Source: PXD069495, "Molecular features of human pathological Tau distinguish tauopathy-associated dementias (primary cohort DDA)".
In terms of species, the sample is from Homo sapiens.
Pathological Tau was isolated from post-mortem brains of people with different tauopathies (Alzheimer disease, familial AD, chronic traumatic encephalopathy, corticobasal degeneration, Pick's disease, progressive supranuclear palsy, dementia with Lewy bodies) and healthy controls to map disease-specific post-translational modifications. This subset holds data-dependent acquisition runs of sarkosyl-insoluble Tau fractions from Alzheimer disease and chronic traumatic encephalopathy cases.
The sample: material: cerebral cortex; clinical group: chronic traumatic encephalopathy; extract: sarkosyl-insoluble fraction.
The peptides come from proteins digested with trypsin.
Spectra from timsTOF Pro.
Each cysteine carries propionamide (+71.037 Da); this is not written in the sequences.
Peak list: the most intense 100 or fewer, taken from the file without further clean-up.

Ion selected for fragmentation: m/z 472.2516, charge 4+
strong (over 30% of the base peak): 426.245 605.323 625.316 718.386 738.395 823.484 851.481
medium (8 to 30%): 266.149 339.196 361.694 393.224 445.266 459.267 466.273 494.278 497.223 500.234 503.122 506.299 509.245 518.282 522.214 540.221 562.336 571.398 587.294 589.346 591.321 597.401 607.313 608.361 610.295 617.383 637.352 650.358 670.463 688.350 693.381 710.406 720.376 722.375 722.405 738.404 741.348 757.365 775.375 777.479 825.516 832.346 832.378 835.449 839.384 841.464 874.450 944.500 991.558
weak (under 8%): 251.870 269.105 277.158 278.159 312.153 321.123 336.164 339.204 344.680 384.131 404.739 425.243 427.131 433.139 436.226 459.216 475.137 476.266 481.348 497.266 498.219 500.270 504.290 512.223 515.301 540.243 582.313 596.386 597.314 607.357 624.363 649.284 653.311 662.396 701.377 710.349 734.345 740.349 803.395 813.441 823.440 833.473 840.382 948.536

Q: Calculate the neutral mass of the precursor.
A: With 1.00728 as the proton mass, (m/z − 1.00728) × 4 = 1884.977 Da.

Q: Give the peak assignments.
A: 518.282: y4, 605.323: y5, 839.384: y7, 494.278: b4, 625.316: b5, 738.395: b6, 851.481: b7, 426.245: b7^2, 948.536: b8, 500.270: y4-18, 734.345: y6-18, 874.450: y8-64, 509.245: y9-18^2, 688.350: y12-17^2, 339.204: b3-18, 476.266: b4-18, 833.473: b7-18, 515.301: b9-18^2, 710.406: a6, 823.484: a7, 384.131: int DHM, 840.382: y7 iso1

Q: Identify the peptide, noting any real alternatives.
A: LKDHMLIPVSM[Oxidation]SELEK
Posterior probability: 0.99

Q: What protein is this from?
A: N(G),N(G)-dimethylarginine dimethylaminohydrolase 1 (DDAH1, O94760), residues 252 to 267.

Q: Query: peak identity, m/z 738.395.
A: m/z 738.395 = b6; the first 6 residues (LKDHML), charge 1+.